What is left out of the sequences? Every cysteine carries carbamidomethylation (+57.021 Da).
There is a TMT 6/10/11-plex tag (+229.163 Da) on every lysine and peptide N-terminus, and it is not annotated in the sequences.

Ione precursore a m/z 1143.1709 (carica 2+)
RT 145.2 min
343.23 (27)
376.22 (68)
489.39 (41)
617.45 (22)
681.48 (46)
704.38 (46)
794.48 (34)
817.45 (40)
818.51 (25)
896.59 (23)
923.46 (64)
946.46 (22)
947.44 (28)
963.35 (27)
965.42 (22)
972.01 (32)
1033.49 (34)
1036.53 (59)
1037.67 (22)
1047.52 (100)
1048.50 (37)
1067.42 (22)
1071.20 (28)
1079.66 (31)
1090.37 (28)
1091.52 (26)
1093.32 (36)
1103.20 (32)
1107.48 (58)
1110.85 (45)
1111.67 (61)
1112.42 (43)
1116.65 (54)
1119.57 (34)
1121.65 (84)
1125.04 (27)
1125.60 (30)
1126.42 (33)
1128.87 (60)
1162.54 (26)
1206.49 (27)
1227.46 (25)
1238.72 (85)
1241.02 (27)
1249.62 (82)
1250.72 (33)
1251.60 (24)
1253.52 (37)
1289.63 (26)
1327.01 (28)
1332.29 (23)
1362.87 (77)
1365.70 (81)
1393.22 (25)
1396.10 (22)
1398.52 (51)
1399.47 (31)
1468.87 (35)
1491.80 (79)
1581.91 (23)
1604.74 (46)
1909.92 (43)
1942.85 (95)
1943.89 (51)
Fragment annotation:
1047.52	y7
1942.85	y15
1238.72	b9
1249.62	y9
1491.80	y11
1362.87	y10
376.22	y1
923.46	b6
1036.53	b7
1943.89	y15 iso1
681.48	b4
704.38	y4
1604.74	y12
1909.92	b15
489.39	y2
817.45	y5
1048.50	y7 iso1
1468.87	b11
794.48	b5
1250.72	y9 iso1
972.01	y15(2+)
343.23	b1
1162.54	y8
818.51	y5 iso1
1581.91	b12
617.45	y3
1037.67	b7 iso1
946.46	y6
Call: LPLQIEISDTELSQIK
Conf.: secure, 99%
Modifications: only the fixed ones; Theoretical neutral mass: 2284.3296 Da; Precursor mass error: -1.0 ppm; Matched intensity: 51%; Backbone bonds with an ion: 13 of 15; Protein: Transmembrane protein 132B (Tmem132b, F7BAB2); Neutral mass: 2284.327 Da

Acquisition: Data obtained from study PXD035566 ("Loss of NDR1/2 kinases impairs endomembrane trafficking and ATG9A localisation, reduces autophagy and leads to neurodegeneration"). In terms of species, the sample is from Mus musculus. Sample details: strain: C57BL/6J background; material: hippocampus; time: postnatal day 20; extract: total proteome (phospho-enrichment flow-through), high-pH reversed-phase fraction; tmt mix: 5 control and 5 Ndr1/2 double knockout hippocampi; fraction: high-pH fraction 4. Proteolysis was carried out with trypsin. The spectra come from Orbitrap Eclipse, and fragmentation was by CID. The fragment scans are low resolution (about ±0.5 m/z).